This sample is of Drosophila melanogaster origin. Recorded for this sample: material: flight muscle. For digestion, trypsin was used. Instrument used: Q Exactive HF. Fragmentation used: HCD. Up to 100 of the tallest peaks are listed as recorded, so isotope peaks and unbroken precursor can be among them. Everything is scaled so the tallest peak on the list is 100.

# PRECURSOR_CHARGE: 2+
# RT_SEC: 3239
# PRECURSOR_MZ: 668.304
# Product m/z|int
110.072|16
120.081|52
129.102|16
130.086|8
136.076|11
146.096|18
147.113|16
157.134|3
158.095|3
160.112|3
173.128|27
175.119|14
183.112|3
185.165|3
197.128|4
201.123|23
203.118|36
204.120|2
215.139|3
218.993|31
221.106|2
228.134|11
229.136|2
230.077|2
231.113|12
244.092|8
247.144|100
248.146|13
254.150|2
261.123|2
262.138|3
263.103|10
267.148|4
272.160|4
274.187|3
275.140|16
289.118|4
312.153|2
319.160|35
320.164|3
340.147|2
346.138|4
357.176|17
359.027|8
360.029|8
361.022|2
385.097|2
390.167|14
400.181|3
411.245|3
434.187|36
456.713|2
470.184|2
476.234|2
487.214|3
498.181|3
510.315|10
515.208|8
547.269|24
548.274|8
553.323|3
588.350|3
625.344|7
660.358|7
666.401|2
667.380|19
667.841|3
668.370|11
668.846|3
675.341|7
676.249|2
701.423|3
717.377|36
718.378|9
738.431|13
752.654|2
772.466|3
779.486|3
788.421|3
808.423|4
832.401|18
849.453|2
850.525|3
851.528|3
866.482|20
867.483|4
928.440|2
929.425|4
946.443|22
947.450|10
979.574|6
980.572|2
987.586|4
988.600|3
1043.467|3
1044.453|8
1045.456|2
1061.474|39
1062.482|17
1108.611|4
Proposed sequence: [Delta:H(2)C(2)]-TFDNDGLIDGDK (confidence 85%)
Modified residues: an acetaldehyde adduct on the N-terminus
Theoretical neutral mass: 1334.5990 Da
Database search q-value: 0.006
Observed mass: 1334.593 Da
Peak labels: 120.08 immonium F | 129.10 y1-H2O | 130.09 y1-NH3 | 147.11 y1 | 230.08 internal-DN | 247.14 a2 | 248.15 a2 13C | 262.14 y2 | 263.10 internal-FD | 275.14 b2 | 319.16 y3 | 320.16 y3 13C | 390.17 b3 | 400.18 internal-NDGL | 434.19 y4 | 547.27 y5 | 548.27 y5 13C | 660.36 y6 | 676.25 b6 | 717.38 y7 | 718.38 y7 13C | 832.40 y8 | 928.44 y9-H2O | 929.43 y9-NH3 | 946.44 y9 | 947.45 y9 13C | 1043.47 y10-H2O | 1044.45 y10-NH3 | 1045.46 y10-NH3 13C | 1061.47 y10 | 1062.48 y10 13C